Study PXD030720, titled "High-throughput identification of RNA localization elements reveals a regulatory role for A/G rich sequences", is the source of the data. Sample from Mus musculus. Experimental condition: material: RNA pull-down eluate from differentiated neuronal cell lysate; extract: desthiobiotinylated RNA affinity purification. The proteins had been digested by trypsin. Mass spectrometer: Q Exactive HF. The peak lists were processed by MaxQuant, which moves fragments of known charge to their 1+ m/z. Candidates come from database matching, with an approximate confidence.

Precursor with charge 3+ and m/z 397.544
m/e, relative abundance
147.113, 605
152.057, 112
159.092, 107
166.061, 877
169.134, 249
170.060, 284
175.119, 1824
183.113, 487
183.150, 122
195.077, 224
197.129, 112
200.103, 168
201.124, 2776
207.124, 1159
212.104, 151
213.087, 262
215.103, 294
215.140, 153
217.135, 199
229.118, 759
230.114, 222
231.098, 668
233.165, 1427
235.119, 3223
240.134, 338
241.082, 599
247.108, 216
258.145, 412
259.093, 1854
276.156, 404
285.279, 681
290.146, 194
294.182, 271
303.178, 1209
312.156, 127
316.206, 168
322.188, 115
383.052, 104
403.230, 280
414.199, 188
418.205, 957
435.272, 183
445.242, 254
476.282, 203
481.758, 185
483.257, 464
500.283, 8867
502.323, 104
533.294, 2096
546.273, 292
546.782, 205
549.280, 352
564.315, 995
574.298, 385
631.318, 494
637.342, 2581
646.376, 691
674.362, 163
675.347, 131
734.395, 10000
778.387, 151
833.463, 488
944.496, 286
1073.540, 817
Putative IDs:
1) VEEVPHPLDR 99%
Mods: none
Molecular formula: C52H83N15O17
Share of listed intensity explained: 69%
Bond coverage: 9 of 9
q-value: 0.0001
From protein: Protein mono-ADP-ribosyltransferase PARP3 (Parp3, Q3ULW8)
Residues whose order the peaks leave open: none
Peak annotations:
| m/z | ion |
|---|---|
| 175.12 | y1 |
| 290.15 | y2 |
| 403.23 | y3 |
| 500.28 | y4 |
| 637.34 | y5 |
| 734.40 | y6 |
| 833.46 | y7 |
| 481.76 | y8²⁺ |
| 546.27 | y9²⁺ |
| 229.12 | b2 |
| 483.26 | y4-NH3 |
| 944.50 | y8-H2O |
| 1073.54 | y9-H2O |
| 201.12 | a2 |
| 169.13 | int. VP-CO |
| 197.13 | int. VP |
| 207.12 | int. PH-CO |
| 231.10 | int. EE-CO |
| 235.12 | int. PH |
| 241.08 | int. EE-H2O |
| 259.09 | int. EE |